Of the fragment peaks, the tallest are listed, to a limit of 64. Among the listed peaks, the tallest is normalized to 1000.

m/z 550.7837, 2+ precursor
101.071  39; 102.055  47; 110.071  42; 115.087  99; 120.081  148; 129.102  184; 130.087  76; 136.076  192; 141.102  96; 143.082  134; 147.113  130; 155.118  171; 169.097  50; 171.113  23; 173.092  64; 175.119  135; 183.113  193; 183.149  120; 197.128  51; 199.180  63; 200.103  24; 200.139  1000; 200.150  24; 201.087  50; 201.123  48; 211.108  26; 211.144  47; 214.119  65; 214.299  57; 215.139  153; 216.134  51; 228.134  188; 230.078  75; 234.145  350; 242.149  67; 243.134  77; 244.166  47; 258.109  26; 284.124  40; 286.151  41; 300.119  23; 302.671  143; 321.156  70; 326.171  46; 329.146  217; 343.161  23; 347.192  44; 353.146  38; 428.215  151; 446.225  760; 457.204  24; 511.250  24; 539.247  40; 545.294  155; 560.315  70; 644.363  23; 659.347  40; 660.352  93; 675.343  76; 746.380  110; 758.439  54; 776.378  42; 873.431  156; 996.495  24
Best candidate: NIDNVVPDSK (99%)
PTMs: none | Formula: C46H77N13O18 | Calculated monoisotopic mass: 1099.5510 Da | Matched intensity: 54% | Backbone bonds with an ion: 7 of 9 | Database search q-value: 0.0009 | Neutral mass: 1099.553 Da | Residues the ladder does not order: N1-I2, P7-D8
Assigned peaks:
m/z 129.102: y1-18
m/z 130.087: y1-17
m/z 147.113: y1
m/z 197.128: VP internal
m/z 200.139: a2
m/z 211.108: b2-17
m/z 214.119: NV internal
m/z 216.134: y2-18
m/z 228.134: b2
m/z 230.078: DN internal
m/z 234.145: y2
m/z 300.119: PDS internal
m/z 329.146: DNV internal
m/z 343.161: b3
m/z 428.215: y4-18
m/z 446.225: y4
m/z 457.204: b4
m/z 539.247: b5-17
m/z 545.294: y5
m/z 644.363: y6
m/z 873.431: y8

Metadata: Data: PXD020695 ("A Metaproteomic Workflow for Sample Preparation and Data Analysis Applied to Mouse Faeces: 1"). Faecal microbial cells extracted in phosphate/Tween buffer, SDS lysis with bead beating, acetone/methanol precipitation, LysC/trypsin digestion, C18 StageTips; EASY-nLC 1200 with 20 cm C18 column, 113 min gradient, Q Exactive HF top-12 DDA with HCD. Experimental condition: organism: mouse gut metagenome; material: faeces. Enzymatic digestion was performed using trypsin. Mass spectrometer Q Exactive HF, fragmentation HCD.